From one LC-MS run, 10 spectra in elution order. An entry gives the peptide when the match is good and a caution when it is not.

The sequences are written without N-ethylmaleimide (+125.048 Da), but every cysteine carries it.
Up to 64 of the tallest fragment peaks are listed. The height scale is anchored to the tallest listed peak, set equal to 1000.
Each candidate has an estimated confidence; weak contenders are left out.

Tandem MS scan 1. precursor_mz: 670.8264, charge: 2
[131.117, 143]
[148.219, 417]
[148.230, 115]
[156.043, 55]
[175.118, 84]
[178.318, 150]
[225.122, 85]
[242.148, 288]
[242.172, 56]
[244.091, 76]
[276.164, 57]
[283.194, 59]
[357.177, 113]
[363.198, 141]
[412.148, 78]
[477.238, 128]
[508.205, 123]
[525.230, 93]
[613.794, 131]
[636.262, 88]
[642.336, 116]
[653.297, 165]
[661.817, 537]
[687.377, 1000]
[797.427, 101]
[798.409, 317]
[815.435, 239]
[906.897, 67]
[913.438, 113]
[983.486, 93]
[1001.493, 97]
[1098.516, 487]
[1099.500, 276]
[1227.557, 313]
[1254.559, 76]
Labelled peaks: 175.118: y1; 225.122: b2-NH3; 242.148: b2; 244.091: int. QD; 276.164: y2; 357.177: b3; 363.198: y3; 477.238: y4; 525.230: b5-H2O; 636.262: b6-H2O; 661.817: precursor-H2O++; 687.377: y6; 798.409: y7; 913.438: y8; 1099.500: y10; 1227.557: y11
Top candidate: LQDADQ(-nh3)PLNSTR [30%] / other [70%]

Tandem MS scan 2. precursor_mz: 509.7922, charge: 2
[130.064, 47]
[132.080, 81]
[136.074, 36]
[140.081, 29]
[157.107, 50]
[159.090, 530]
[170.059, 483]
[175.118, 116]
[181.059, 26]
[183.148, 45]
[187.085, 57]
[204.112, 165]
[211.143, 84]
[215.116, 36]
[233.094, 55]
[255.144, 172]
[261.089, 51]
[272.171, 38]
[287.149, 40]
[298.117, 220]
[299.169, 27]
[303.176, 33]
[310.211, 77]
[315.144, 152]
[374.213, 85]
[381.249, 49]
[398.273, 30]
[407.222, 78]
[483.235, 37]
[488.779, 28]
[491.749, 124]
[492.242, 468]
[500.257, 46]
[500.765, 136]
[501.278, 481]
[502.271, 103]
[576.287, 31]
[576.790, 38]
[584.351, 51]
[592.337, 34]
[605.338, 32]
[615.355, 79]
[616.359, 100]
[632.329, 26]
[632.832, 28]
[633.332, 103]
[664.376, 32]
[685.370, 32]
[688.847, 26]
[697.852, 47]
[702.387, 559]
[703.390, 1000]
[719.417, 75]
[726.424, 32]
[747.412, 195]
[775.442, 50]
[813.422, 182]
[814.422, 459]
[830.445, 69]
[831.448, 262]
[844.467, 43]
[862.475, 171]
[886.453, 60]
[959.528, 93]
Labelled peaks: 136.074: immonium Y; 157.107: y1-H2O; 175.118: y1; 255.144: y2-NH3; 272.171: y2; 303.176: y5++; 374.213: b7++; 501.278: precursor-NH3++; 584.351: b6; 605.338: y5; 719.417: a7; 747.412: b7; 775.442: y7; 844.467: b8; 862.475: y8
Top candidate: RSAVLGYPR [75%] / other [25%]

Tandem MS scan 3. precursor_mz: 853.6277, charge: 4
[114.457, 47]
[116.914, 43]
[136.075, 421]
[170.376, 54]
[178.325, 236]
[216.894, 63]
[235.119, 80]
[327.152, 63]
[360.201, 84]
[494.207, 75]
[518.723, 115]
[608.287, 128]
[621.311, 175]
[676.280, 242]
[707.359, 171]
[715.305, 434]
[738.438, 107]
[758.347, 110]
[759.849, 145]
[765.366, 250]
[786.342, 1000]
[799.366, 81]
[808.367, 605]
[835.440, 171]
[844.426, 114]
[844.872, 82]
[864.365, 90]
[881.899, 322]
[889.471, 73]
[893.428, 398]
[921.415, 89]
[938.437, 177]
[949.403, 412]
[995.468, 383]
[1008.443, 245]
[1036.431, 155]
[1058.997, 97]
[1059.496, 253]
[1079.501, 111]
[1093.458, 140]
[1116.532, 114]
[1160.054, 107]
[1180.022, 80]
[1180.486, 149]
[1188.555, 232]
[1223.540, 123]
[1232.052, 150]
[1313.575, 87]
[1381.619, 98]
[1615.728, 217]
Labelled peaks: 136.075: immonium Y; 235.119: int. PH; 360.201: y3; 518.723: b10++; 621.311: y6; 676.280: b14++; 715.305: b7; 758.347: a8; 759.849: y16++; 765.366: y8; 786.342: b8; 799.366: y17-H2O++; 808.367: y17++; 881.899: y18++; 893.428: y10; 921.415: a9; 938.437: y19++; 949.403: b9; 995.468: y20++; 1008.443: y11; 1036.431: b10; 1059.496: y22++; 1079.501: y12; 1093.458: b11; 1116.532: y23++; 1180.022: y25-NH3++; 1180.486: b12; 1188.555: y25++; 1223.540: y26-NH3++; 1232.052: y26++; 1313.575: y27++; 1381.619: y15; 1615.728: y17
Top candidate: REDEGGAAYSGSNGANLFPHSQSAN(deam)GAGSGGFGQR [98%]
Precursor mass error: -2.3 ppm; Backbone bonds with an ion: 20 of 34; Order not shown by the fragments: R1-A7, S21-S23, G26-A27, G28-S29, G30-F32, G33-R35

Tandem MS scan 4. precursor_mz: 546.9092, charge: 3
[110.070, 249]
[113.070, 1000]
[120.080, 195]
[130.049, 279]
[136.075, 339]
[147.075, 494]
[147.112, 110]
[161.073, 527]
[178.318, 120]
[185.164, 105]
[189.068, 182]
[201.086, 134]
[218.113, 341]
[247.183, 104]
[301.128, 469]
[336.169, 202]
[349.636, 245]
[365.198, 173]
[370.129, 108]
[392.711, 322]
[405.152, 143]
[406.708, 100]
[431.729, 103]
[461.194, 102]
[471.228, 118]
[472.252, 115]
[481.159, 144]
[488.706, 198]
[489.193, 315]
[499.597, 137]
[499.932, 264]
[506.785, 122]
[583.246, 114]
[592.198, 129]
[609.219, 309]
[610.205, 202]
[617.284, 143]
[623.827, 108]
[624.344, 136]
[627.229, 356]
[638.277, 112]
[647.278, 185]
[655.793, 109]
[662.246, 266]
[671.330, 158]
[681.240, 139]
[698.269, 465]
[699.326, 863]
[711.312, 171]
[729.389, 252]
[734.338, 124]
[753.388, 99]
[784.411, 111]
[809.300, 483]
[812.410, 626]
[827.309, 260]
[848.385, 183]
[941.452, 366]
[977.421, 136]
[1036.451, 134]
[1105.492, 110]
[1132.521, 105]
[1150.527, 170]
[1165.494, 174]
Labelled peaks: 110.070: immonium H; 130.049: y1-NH3; 136.075: immonium Y; 147.075: y1; 161.073: a2; 189.068: b2; 201.086: y2-NH3; 218.113: y2; 301.128: int. YH; 406.708: b7++; 461.194: a4; 471.228: b8++; 481.159: int. AE(al)QQ; 489.193: b4; 583.246: b10++; 609.219: y5-H2O; 610.205: y5-NH3; 627.229: y5; 638.277: b11-H2O++; 647.278: b11++; 671.330: a6; 681.240: y6-NH3; 698.269: y6; 699.326: b6; 711.312: b12++; 784.411: a7; 809.300: y7-H2O; 812.410: b7; 827.309: y7; 941.452: b8; 1036.451: y9-NH3; 1132.521: y10-H2O; 1150.527: y10; 1165.494: b10
Top candidate: GMYHPLLEAEQQAQ, carrying an aluminium ion in place of three protons (+23.958 Da) at an undetermined site [90%]

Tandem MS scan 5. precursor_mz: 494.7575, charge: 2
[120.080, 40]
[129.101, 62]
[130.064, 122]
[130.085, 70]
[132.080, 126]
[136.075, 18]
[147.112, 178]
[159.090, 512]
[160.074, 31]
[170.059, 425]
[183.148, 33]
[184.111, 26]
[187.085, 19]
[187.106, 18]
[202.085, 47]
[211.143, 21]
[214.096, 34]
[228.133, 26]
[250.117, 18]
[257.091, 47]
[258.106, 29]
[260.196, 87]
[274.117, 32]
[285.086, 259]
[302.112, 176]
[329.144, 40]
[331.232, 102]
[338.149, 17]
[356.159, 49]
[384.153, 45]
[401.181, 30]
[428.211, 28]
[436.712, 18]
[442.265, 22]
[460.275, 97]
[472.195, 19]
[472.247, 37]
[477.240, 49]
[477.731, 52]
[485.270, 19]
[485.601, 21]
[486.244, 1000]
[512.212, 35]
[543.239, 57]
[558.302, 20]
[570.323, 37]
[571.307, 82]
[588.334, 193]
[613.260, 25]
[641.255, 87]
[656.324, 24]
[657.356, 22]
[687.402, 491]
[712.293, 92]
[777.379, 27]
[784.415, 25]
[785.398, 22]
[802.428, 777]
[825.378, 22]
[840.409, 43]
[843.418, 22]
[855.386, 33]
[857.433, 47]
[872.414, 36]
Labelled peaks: 129.101: y1-H2O; 130.085: y1-NH3; 147.112: y1; 159.090: immonium W; 228.133: int. VQ; 258.106: int. QE; 260.196: y2; 274.117: a2; 302.112: b2; 329.144: int. QEA; 331.232: y3; 401.181: b3; 428.211: int. VQEA; 442.265: y4-H2O; 460.275: y4; 486.244: precursor-NH3++; 512.212: b4-NH3; 570.323: y5-H2O; 571.307: y5-NH3; 588.334: y5; 641.255: b5-NH3; 687.402: y6; 712.293: b6-NH3; 784.415: y7-H2O; 785.398: y7-NH3; 802.428: y7; 825.378: b7-NH3
Top candidate: WDVQEALK [99%]
Precursor mass error: -2.1 ppm; Backbone bonds with an ion: 7 of 7; Order not shown by the fragments: none

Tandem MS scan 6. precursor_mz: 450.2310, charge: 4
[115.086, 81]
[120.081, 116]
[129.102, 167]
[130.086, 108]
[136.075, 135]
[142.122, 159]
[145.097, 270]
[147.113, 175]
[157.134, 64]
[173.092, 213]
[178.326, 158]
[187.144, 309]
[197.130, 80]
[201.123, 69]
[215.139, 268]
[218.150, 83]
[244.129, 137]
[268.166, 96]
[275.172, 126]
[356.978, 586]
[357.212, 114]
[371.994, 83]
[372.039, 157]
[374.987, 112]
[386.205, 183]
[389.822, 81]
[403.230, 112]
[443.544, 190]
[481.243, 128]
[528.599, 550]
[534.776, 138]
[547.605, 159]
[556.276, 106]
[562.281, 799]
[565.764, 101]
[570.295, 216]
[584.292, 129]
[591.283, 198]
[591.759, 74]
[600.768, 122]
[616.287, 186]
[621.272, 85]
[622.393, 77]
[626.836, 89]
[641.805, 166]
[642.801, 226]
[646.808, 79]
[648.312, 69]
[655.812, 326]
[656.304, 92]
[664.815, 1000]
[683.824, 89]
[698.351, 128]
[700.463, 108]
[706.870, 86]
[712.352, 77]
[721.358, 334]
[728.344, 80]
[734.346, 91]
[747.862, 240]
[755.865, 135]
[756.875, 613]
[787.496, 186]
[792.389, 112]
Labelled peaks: 129.102: y1-H2O; 130.086: y1-NH3; 136.075: immonium Y; 145.097: int. TA-CO; 147.113: y1; 173.092: int. TA; 187.144: a2; 197.130: b2-H2O; 201.123: y2-NH3; 215.139: b2; 218.150: y2; 244.129: int. TAA; 268.166: b3-H2O; 275.172: y3; 357.212: b4; 386.205: y4-NH3; 403.230: y4; 565.764: y10++; 616.287: y11++; 655.812: y12-H2O++; 656.304: y12-NH3++; 664.815: y12++; 712.352: y13-H2O++; 721.358: y13++; 747.862: y14-H2O++; 756.875: y14++; 792.389: y15++
Top candidate: ITAALPTVQYAIDQGAK, carrying a calcium ion in place of two protons (+37.947 Da) at an undetermined site [90%]

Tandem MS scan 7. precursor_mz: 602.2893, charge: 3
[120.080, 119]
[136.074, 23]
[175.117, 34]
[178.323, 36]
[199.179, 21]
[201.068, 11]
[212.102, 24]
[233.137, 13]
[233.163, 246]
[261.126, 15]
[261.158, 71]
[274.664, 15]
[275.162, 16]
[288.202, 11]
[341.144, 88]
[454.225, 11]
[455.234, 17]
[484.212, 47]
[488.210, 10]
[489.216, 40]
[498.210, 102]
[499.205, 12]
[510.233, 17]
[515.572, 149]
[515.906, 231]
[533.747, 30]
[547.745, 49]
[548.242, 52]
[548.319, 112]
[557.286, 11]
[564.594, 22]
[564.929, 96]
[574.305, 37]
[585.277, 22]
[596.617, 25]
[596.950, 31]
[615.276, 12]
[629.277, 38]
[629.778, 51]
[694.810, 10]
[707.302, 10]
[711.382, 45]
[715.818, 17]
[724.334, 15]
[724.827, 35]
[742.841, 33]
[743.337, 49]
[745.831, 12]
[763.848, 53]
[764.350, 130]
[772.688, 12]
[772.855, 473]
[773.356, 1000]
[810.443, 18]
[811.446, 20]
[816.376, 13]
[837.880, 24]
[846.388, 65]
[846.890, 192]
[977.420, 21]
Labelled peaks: 120.080: immonium F; 136.074: immonium Y; 175.117: y1; 233.163: a2; 261.158: b2; 274.664: y4++; 288.202: y2; 341.144: int. PNE; 455.234: b4-NH3; 488.210: int. FPNE; 489.216: y7++; 515.572: y12+++; 515.906: y12+++ 13C; 548.319: y4; 564.594: y13+++; 596.617: precursor-NH3+++; 596.950: precursor-NH3+++ 13C; 711.382: y5; 715.818: y11-NH3++; 724.334: y11++; 763.848: y12-H2O++; 764.350: y12-NH3++; 772.855: y12++; 810.443: y6; 837.880: y13-NH3++; 846.388: y13++; 977.420: b8-H2O
Top candidate: IFPNEVQEVYPYLR with a calcium ion in place of two protons (+37.947 Da) (unlocalised) [90%]

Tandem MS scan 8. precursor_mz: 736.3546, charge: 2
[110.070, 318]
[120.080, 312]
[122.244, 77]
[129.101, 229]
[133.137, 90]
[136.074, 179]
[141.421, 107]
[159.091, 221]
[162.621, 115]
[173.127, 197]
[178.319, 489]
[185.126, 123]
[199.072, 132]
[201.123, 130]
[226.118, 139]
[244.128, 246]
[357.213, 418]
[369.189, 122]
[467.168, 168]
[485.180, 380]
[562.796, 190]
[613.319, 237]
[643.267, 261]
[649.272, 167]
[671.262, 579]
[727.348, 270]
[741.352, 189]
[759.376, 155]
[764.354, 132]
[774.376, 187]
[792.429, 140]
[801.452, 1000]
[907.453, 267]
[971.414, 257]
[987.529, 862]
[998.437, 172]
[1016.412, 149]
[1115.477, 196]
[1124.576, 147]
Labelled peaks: 110.070: immonium H; 120.080: immonium F; 129.101: y1-H2O; 159.091: immonium W; 173.127: int. TV-CO; 201.123: int. TV; 226.118: y2-H2O; 244.128: y2; 357.213: y3; 467.168: b4-H2O; 485.180: b4; 562.796: y9++; 613.319: y10++; 643.267: a5; 671.262: b5; 727.348: precursor-H2O++; 801.452: y7; 987.529: y8; 1016.412: b8; 1115.477: b9; 1124.576: y9
Top candidate: DMTHWPFTVID(-h2o)K [90%]
Precursor mass error: -1.3 ppm; Backbone bonds with an ion: 7 of 11; Order not shown by the fragments: D1-M2, P6-T8, D11-K12

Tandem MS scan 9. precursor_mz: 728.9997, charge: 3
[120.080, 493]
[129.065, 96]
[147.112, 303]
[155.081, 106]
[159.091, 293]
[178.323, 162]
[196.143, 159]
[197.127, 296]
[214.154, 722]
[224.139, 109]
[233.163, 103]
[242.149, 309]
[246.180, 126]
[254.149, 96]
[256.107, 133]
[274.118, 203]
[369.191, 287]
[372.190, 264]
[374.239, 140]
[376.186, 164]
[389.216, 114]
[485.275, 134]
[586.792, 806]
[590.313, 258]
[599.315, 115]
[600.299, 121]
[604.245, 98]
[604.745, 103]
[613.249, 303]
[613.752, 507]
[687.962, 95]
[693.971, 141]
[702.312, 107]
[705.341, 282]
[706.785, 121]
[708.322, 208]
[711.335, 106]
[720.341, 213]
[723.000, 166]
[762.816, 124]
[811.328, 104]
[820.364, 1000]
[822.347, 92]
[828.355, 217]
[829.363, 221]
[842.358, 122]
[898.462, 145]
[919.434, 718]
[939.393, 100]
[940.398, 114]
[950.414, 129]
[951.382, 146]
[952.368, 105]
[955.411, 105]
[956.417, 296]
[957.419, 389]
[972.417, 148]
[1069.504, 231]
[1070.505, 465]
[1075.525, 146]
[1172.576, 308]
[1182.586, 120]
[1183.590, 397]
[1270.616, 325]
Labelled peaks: 120.080: immonium F; 147.112: y1; 155.081: int. PG; 214.154: a2; 224.139: b2-H2O; 242.149: b2; 246.180: y2; 254.149: int. PGV; 372.190: b3-NH3; 374.239: y3; 389.216: b3; 485.275: b4-NH3; 586.792: y11++; 590.313: y5; 705.341: y6; 723.000: precursor-H2O+++; 820.364: y7; 919.434: y8; 972.417: y17++; 1075.525: y10; 1172.576: y11
Top candidate: QIFLDLTEPGVVDDSEQVK with an iron(III) ion in place of three protons (+52.911 Da); the site is not settled [90%]

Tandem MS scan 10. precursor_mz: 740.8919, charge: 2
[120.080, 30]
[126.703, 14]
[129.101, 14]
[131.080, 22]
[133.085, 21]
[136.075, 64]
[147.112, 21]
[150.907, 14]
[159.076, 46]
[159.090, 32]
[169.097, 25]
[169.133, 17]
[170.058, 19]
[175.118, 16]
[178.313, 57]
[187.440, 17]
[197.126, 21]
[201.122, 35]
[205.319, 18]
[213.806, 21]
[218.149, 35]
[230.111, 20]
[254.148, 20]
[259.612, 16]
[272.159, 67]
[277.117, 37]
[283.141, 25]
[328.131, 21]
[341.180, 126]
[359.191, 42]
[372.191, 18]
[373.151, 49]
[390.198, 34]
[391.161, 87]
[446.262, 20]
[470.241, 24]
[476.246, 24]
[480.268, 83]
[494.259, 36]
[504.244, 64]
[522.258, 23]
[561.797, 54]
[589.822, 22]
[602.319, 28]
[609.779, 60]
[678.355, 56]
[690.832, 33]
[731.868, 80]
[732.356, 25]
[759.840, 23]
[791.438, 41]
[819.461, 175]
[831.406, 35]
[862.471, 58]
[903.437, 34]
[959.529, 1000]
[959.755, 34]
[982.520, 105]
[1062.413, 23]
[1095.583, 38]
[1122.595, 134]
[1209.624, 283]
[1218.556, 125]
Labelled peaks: 120.080: immonium F; 131.080: a2; 136.075: immonium Y; 159.076: b2; 169.097: int. PA; 175.118: y1; 201.122: int. IS; 254.148: b3-H2O; 272.159: b3; 341.180: b4-H2O; 359.191: b4; 373.151: int. FNE-H2O; 391.161: int. FNE; 480.268: y8++; 494.259: a5; 504.244: b5-H2O; 522.258: b5; 561.797: y9++; 678.355: y5; 791.438: y6; 862.471: y7; 959.529: y8; 1122.595: y9; 1209.624: y10
Top candidate: SAISYPALFNELR [99%]
Precursor mass error: -2.0 ppm; Backbone bonds with an ion: 8 of 12; Order not shown by the fragments: S1-A2, F9-L12

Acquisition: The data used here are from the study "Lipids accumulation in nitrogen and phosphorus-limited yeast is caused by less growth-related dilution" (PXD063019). The study's record names Yarrowia lipolytica and Rhodotorula toruloides. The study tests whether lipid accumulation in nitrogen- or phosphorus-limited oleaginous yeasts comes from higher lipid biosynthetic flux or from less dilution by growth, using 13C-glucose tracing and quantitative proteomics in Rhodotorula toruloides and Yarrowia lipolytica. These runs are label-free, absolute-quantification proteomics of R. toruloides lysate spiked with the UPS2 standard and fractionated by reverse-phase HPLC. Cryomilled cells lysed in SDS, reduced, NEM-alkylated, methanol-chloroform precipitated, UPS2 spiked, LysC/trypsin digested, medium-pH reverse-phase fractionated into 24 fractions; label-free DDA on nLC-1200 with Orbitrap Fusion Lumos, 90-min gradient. Conditions of this sample: strain: IFO0880; material: cells; method: label-free data-dependent acquisition, Orbitrap Fusion Lumos. The proteins had been digested by trypsin. Fragmentation was done with HCD.